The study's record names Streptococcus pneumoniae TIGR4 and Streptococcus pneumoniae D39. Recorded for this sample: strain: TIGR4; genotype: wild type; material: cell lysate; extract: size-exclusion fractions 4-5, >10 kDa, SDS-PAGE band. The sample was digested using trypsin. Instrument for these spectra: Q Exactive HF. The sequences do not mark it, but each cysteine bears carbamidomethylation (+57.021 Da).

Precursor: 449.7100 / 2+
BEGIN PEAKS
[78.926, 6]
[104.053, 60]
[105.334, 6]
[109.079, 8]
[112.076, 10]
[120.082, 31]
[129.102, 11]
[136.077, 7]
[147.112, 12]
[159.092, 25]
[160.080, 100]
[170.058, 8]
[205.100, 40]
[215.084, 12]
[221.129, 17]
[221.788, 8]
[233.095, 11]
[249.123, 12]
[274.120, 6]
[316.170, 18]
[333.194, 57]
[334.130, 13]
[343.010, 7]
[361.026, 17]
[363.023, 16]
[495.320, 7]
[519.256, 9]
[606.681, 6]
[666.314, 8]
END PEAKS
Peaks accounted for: 147.112 -> y1, 333.194 -> y2, 519.256 -> y4, 233.095 -> b2, 129.102 -> y1-H2O, 316.170 -> y2-NH3, 215.084 -> b2-H2O, 205.100 -> a2, 221.129 -> internal-TF-CO, 249.123 -> internal-TF, 104.053 -> imm. M, 120.082 -> imm. F, 159.092 -> imm. W
Candidate: MTFADWK, very strong, 99%
Mods: none
Explained intensity: 57%
Backbone bonds with an ion: 4 of 6
Observed mass: 897.405 Da